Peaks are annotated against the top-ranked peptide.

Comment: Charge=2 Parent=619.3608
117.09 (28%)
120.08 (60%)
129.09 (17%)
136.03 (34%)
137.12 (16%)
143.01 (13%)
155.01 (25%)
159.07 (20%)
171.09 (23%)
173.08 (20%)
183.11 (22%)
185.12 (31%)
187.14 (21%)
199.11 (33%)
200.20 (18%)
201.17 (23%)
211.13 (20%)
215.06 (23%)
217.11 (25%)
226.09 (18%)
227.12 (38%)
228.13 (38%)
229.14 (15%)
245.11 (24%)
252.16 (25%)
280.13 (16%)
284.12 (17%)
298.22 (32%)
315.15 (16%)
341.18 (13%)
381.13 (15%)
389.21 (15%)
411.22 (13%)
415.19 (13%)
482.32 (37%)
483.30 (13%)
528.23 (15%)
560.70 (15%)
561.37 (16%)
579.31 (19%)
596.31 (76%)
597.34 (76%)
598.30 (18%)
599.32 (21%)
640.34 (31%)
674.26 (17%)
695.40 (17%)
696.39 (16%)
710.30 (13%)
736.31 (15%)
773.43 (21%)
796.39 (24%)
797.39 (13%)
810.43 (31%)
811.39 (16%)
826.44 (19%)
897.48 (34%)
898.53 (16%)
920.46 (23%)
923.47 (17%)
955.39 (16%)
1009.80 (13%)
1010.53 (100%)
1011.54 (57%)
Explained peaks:
| m/z | ion |
|---|---|
| 185.12 | y1 |
| 211.13 | b2-NH3 |
| 228.13 | b2 |
| 280.13 | y2-H2O |
| 298.22 | y2 |
| 315.15 | b3 |
| 411.22 | b4-NH3 or y3 |
| 482.32 | y4 |
| 483.30 | y4 13C |
| 579.31 | y5-H2O |
| 597.34 | y5 |
| 598.30 | y5 13C |
| 696.39 | y6 |
| 810.43 | y7 |
| 811.39 | y7 13C |
| 923.47 | y8 or b9-NH3 |
| 1010.53 | y9 |
| 1011.54 | y9 13C |
Top hit: VQSLNVDAIIR(+10.01), 99%
Modified residues: a heavy SILAC label on R11 | Chemical formula: C47[13C]6H94N12[15N]4O17 | Theoretical neutral mass: 1236.7066 Da | Error: +0.4 ppm | Matched intensity: 36% | Backbone bonds with an ion: 8 of 10 | Precursor neutral mass: 1236.707 Da | Residues the ladder does not order: V1-Q2, A8-I9

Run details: Organism of origin: Homo sapiens. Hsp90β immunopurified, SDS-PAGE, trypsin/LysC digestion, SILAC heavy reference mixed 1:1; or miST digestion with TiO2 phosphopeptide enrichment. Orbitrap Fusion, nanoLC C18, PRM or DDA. Source instrument: Orbitrap Fusion. MS2 resolution: low (0.5 m/z tolerance).